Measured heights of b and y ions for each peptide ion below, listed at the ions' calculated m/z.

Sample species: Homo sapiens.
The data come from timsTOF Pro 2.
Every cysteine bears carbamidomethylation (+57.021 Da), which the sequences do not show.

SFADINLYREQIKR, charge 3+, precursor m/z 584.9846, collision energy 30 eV
235.108 182 b(2)
416.298 148 y(3)
421.172 104 b(4)
496.785 218 y(7)++
534.256 201 b(5)
544.357 155 y(4)
553.327 225 y(8)++
610.349 451 y(9)++
648.299 187 b(6)
666.891 233 y(10)++
673.399 124 y(5)
724.404 703 y(11)++
759.923 999 y(12)++
833.457 73 y(13)++

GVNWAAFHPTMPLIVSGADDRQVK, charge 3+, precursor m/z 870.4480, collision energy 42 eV
271.140 461 b(3)
323.188 384 y(5)++
416.220 922 y(7)++
457.219 531 b(4)
488.246 594 y(9)++
528.257 524 b(5)
530.341 447 y(4)
537.781 782 y(10)++
599.294 433 b(6)
606.785 196 b(11)++
645.368 377 y(5)
655.311 573 b(12)++
699.391 342 y(13)++
711.853 280 b(13)++
746.362 384 b(7)
760.395 342 y(6)
768.395 538 b(14)++
815.435 461 y(15)++
817.929 461 b(15)++
831.432 538 y(7)
861.445 580 b(16)++
863.961 755 y(16)++
883.421 433 b(8)
888.453 377 y(8)
932.491 999 y(17)++
975.485 747 y(9)
980.474 419 b(9)
1006.025 552 y(18)++
1040.501 964 b(20)++
1041.544 335 y(19)++
1074.554 328 y(10)
1077.062 517 y(20)++
1081.521 705 b(10)
1170.102 671 y(21)++
1187.638 510 y(11)
1212.562 370 b(11)
1227.123 461 y(22)++
1232.115 391 b(23)++
1422.699 517 b(13)
1535.783 594 b(14)
1634.851 356 b(15)

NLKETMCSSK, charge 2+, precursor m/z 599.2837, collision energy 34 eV
481.208 565 y(4)
586.320 727 b(5)
612.248 402 y(5)
713.296 565 y(6)
717.360 478 b(6)
842.338 999 y(7)
970.433 803 y(8)

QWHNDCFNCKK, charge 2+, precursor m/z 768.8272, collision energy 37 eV
452.204 631 b(3)
566.247 999 b(4)
696.350 539 y(5)
856.380 736 y(6)
971.407 513 y(7)
1085.450 408 y(8)
1222.509 526 y(9)

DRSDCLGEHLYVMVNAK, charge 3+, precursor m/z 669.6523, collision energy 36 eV
218.150 52 y(2)
474.194 347 b(4)
535.720 595 b(9)++
562.302 283 y(5)
592.262 999 b(10)++
661.370 416 y(6)
673.793 370 b(11)++
723.328 364 b(12)++
747.309 225 b(6)
788.848 549 b(13)++
824.433 600 y(7)
868.411 468 y(15)++
930.922 231 b(16)++
933.373 271 b(8)
937.518 387 y(8)
1074.576 370 y(9)

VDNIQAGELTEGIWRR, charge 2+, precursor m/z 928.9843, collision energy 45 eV
331.220 909 y(2)
442.230 584 b(4)
687.405 505 y(5)
816.448 842 y(6)
827.389 427 b(8)
917.495 471 y(7)
1030.579 595 y(8)
1041.521 213 b(10)
1170.564 999 b(11)
1415.739 112 y(12)